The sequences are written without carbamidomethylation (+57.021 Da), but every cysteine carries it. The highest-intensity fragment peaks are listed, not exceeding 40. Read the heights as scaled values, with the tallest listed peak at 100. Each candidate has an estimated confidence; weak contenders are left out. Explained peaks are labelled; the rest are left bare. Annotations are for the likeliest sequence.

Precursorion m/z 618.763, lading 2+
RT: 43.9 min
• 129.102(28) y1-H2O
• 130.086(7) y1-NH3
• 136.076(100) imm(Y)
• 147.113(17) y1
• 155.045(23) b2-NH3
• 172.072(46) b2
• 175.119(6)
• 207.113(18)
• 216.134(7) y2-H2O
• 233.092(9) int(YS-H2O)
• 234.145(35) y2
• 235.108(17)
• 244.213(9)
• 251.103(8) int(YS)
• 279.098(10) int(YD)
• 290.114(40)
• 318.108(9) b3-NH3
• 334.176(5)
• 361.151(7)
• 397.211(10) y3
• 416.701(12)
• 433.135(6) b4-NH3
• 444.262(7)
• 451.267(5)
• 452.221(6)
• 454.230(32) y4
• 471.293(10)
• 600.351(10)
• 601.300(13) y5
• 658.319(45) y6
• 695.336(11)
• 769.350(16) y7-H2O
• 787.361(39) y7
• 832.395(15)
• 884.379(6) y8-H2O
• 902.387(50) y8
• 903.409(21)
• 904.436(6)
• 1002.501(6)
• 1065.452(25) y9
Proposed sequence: GNYDEGFGYSK
ID confidence: 99%
Calculated mass: 1235.5095 Da
Backbone bonds with an ion: 9 of 10
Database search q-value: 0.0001
Species: Entamoeba histolytica
Residues whose order the peaks leave open: G1-N2
Likely co-fragmented peptide: SFVAHEDYIR/2 at m/z 618.80, with 175.119 is y1, 235.108 is b2, 334.176 is b3, 451.267 is y3, 695.336 is y5, 832.395 is y6, 1002.501 is y8

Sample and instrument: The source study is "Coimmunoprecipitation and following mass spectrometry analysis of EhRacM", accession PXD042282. Sample origin: Entamoeba histolytica HM-1:IMSS. The sample: strain: HM-1:IMSS; material: trophozoites; genotype: HA-EhRacM overexpression; treatment: DSP crosslinking; medium: BIS medium; extract: anti-HA co-immunoprecipitation eluate. Digestion protease: trypsin. Tandem mass spectra were obtained on Orbitrap Fusion Lumos.